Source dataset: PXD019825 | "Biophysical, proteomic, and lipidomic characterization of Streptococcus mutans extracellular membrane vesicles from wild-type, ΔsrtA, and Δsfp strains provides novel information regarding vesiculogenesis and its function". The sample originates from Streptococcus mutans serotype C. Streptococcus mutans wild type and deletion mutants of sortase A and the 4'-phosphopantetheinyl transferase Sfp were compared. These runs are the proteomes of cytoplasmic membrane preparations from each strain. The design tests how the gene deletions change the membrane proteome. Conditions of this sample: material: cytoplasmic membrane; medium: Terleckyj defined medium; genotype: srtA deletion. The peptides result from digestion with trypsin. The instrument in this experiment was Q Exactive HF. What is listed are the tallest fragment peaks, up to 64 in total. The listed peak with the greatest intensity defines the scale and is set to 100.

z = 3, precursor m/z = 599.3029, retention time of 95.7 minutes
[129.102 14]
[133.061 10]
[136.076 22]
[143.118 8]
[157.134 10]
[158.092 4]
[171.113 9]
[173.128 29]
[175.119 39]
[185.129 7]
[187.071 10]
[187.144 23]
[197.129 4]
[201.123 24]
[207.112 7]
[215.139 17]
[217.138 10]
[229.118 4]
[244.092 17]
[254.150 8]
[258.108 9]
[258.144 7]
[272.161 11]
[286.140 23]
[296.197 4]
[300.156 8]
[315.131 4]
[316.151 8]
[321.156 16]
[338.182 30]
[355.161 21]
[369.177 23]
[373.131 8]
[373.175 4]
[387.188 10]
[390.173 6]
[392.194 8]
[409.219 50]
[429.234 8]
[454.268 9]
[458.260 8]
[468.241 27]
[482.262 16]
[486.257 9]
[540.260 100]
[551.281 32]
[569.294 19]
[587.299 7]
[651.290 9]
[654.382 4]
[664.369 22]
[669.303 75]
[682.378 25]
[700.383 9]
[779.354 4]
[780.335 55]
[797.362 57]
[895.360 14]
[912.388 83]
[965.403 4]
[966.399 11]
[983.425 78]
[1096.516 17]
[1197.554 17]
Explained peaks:
175.12,y1
338.18,y2
409.22,y3
540.26,y4
669.30,y5
797.36,y6
912.39,y7
983.43,y8
1096.52,y9
1197.55,y10
201.12,b2
429.23,b4
486.26,b5
700.38,b7
158.09,y1-NH3
321.16,y2-NH3
392.19,y3-NH3
651.29,y5-H2O
779.35,y6-H2O
780.34,y6-NH3
895.36,y7-NH3
966.40,y8-NH3
296.20,b3-H2O
468.24,b5-H2O
682.38,b7-H2O
173.13,a2
458.26,a5
143.12,GL-CO internal
157.13,LA-CO internal
171.11,GL internal
185.13,LA internal
187.07,AD internal
187.14,LT-CO internal
197.13,LT-H2O internal
215.14,LT internal
229.12,ID internal
244.09,DQ internal
254.15,GLT-H2O internal
258.11,QE internal
272.16,GLT internal
286.14,IDG internal
300.16,LAD internal
315.13,ADQ internal
316.15,SID internal
387.19,DGLT internal
136.08,imm Y
Putative IDs:
* ISIDGLTLADQEMAYR (prob. 0.99)
Chemical formula: C77H126N20O27S | Calculated mass: 1794.8822 Da | Error: +2.6 ppm | Intensity explained: 82% | Backbone bonds with an ion: 13 of 15 | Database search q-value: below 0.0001 | Protein match: ABC transporter ATP-binding protein (IGS65_005805, A0AAX1K0Q1) | Species: Streptococcus mutans | Stretches of unproven order: I1-S2, I3-D4